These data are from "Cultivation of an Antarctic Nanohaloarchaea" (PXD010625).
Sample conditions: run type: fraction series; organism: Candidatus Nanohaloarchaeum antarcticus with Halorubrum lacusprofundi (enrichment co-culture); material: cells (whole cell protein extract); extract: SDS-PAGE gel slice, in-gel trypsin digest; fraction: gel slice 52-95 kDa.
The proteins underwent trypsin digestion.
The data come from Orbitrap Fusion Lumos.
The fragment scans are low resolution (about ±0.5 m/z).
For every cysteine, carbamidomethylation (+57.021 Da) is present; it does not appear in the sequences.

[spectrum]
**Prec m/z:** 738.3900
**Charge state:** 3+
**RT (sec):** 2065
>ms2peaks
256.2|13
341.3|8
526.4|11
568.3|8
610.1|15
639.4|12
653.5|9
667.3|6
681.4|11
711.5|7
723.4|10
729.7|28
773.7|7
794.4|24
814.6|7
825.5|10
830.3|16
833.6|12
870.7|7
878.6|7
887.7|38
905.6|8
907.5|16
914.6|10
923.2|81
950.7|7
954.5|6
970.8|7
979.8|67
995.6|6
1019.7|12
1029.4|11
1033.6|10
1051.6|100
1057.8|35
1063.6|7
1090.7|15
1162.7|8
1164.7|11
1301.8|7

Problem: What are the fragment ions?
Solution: {"256.2": "b3", "341.3": "a4", "526.4": "y11^2", "568.3": "y6", "639.4": "y7", "653.5": "y19^3", "773.7": "y15^2", "814.6": "b16-H2O^2", "825.5": "y9", "830.3": "y16^2", "878.6": "y17-H2O^2", "887.7": "y17^2", "923.2": "y18^2", "954.5": "y10", "970.8": "y19-H2O^2", "979.8": "y19^2", "1029.4": "y20^2", "1051.6": "y11", "1057.8": "y21^2", "1162.7": "b11", "1164.7": "y12", "1301.8": "y13"}

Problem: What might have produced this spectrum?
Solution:
#1 VGVLADLEDHIPESVAGHGVAK [0.99]

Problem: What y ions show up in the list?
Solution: y6, y7, y9, y10, y11, y12, y13, y15, y16, y17, y18, y19, y20 and y21.